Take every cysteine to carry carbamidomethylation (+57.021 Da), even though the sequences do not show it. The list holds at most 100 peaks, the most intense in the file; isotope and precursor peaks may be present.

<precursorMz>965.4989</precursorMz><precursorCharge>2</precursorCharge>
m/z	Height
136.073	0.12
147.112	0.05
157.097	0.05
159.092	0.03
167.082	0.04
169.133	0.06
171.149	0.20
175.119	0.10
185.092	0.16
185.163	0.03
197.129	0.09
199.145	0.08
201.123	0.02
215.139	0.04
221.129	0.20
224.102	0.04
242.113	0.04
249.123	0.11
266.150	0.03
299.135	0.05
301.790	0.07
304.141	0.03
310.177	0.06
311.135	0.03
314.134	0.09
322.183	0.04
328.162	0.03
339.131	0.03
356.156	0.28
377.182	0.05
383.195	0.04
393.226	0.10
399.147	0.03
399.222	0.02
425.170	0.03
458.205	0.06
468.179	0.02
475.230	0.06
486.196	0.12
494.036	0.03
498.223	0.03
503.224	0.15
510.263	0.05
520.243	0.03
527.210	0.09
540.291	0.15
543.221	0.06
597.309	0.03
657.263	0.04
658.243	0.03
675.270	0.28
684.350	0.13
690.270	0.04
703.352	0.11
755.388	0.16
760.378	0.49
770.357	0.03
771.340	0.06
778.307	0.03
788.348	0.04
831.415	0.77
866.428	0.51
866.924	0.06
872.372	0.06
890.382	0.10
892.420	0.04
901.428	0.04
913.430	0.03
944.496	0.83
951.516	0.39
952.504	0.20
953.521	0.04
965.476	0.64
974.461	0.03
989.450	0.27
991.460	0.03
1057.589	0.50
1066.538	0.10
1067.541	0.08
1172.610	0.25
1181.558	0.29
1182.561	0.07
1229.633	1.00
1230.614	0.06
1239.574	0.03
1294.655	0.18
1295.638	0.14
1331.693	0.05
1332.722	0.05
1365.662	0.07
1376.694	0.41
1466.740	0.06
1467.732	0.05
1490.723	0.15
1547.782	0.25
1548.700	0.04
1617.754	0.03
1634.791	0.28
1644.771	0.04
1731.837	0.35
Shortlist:
1) VVPSGNFGDILAGYFAFR [0.99]
Modifications: none
Elemental formula: C92H132N22O24
Theoretical neutral mass: 1928.9785 Da
Mass error: +2.5 ppm
Explained intensity: 58%
Bonds covered: 16 of 17
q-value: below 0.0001
Order taken from the database: none
Annotated peaks: 136.07 imm. Y, 157.10 int PS-CO, 167.08 int PS-H2O, 169.13 int VP-CO, 171.15 a2, 175.12 y1, 185.09 int PS, 197.13 int VP, 199.15 b2, 224.10 int PSG-H2O, 242.11 int PSG, 322.18 y2, 356.16 int PSGN, 393.23 y3, 399.22 int GDIL, 503.22 int PSGNF, 540.29 y4, 703.35 y5, 760.38 y6, 831.42 y7, 866.43 y16++, 866.92 y16++ isotope, 944.50 y8, 1057.59 y9, 1172.61 y10, 1229.63 y11, 1376.69 y12, 1490.72 y13, 1547.78 y14, 1617.75 y15-NH3, 1634.79 y15, 1731.84 y16

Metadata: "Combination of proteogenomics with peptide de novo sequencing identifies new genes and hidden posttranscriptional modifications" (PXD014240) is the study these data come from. Taxon: Sordaria macrospora. The sample: strain: R19027 (wild type); genotype: wild type; genome: PRJNA391581; material: mycelium; time: 7 days; medium: BMM liquid medium; method: trypsin digestion, pH 8. The proteins had been digested by trypsin.